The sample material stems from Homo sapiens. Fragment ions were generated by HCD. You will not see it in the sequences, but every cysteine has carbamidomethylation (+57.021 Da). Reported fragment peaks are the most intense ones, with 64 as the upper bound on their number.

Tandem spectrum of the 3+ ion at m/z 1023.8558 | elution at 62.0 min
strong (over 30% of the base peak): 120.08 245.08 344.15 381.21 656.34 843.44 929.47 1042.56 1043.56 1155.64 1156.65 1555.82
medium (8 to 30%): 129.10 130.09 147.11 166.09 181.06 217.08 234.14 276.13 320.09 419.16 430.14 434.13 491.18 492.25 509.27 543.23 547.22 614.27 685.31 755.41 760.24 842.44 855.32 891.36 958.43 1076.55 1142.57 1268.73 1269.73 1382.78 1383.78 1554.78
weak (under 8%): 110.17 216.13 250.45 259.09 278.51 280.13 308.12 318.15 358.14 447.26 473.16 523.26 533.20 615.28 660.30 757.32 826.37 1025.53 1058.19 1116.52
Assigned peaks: {"120.08": "imm(F)", "129.10": "y1-H2O", "130.09": "y1-NH3", "147.11": "y1", "216.13": "y2-H2O", "217.08": "internal DE-CO", "234.14": "y2", "245.08": "internal DE", "276.13": "internal FQ", "344.15": "internal DEV", "381.21": "y3", "492.25": "y4-NH3", "509.27": "y4", "656.34": "y5", "755.41": "y6", "842.44": "y7", "929.47": "y8", "1025.53": "y9-NH3", "1042.56": "y9", "1043.56": "y9 13C", "1155.64": "y10", "1156.65": "y10 13C", "1268.73": "y11", "1382.78": "y12", "1554.78": "b12-H2O"}
Assignment: [Acetyl]-RRRTWSRDEVMGDNLLLSSVFQFSK
P(correct): 0.90
PTMs: acetylation on the N-terminus
Formula: C134H213N41O40S
Precursor error: -5.2 ppm
Matched intensity: 69%
Neutral mass: 3068.546 Da
Residues the ladder does not order: R1-D13